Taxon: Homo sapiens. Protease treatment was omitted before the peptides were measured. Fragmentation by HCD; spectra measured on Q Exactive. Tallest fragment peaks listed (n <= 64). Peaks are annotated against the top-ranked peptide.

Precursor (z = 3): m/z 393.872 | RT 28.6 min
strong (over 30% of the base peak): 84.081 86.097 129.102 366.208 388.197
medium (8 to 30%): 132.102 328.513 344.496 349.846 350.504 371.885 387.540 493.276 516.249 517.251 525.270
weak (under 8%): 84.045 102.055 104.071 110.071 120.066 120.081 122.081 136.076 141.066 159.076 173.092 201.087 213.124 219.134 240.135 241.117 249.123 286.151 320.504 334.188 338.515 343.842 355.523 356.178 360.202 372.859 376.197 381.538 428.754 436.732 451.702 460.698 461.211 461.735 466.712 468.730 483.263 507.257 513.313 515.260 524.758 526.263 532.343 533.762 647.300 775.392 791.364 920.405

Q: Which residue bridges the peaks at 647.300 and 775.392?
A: Gap 128.092: lysine (K), residue mass 128.095.

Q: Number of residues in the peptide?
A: A total of 9 residues.

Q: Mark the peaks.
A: 132.102 -> y1, 647.300 -> y5, 775.392 -> y6, 388.197 -> y6^2, 461.735 -> y7^2, 526.263 -> y8^2, 524.758 -> b8^2, 517.251 -> y8-H2O^2, 240.135 -> b2-H2O, 241.117 -> b2-NH3, 516.249 -> b8-NH3^2, 84.045 -> immonium E-H2O, 84.081 -> immonium K-NH3, 86.097 -> immonium L/I, 102.055 -> immonium E, 120.081 -> immonium F

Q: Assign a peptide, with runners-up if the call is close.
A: KEFKDREDL [0.99]

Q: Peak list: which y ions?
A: y1, y5, y6, y7 and y8.

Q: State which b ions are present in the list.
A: b8.

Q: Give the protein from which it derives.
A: Tropomodulin-1 (TMOD1, P28289), residues 76 to 84.

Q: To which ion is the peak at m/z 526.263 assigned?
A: m/z 526.263, ion y8^2, the last 8 residues (EFKDREDL), charge 2+.